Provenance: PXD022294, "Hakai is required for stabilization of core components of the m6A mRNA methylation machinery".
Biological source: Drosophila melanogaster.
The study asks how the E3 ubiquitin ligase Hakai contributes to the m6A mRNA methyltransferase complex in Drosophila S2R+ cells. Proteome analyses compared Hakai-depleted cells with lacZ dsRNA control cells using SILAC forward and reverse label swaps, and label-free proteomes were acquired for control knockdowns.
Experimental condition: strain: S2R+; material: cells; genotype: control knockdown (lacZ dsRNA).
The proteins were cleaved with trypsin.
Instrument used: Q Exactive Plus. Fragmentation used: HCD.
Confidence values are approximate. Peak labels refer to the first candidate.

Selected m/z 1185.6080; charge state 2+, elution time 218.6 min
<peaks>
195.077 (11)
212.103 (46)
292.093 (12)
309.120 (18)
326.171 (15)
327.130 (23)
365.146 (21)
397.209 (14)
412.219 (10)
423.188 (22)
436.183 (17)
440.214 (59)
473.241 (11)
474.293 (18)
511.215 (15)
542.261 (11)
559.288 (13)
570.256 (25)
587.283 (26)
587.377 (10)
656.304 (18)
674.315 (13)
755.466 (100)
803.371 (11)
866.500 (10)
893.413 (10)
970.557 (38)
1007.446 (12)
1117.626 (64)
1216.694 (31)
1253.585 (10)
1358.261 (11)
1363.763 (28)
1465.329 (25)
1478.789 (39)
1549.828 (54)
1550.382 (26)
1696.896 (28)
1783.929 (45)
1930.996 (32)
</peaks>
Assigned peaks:
- y4, 474.293
- y5, 587.377
- y7, 755.466
- y9, 970.557
- y10, 1117.626
- y11, 1216.694
- y12, 1363.763
- y13, 1478.789
- y14, 1549.828
- y15, 1696.896
- y16, 1783.929
- y17, 1930.996
- b2, 212.103
- b3, 327.130
- b4, 440.214
- b5, 587.283
- b6, 674.315
- b9, 1007.446
- b11, 1253.585
- y8-NH3, 866.500
- b2-NH3, 195.077
- b3-H2O, 309.120
- b4-NH3, 423.188
- b5-NH3, 570.256
- b6-H2O, 656.304
- b7-H2O, 803.371
- a4, 412.219
- a5, 559.288
- internal PDL, 326.171
- internal PALD, 397.209
- internal PDLF, 473.241
Putative IDs:
#1 NPDLFSFADFVFSQPALDVLK, 0.99
Modified residues: none | Calculated monoisotopic mass: 2369.1943 Da | Error: +3.0 ppm | Taxon: Drosophila melanogaster | Order not fixed by the main ion series: N1-P2, S13-Q14, P15-A16, D18-K21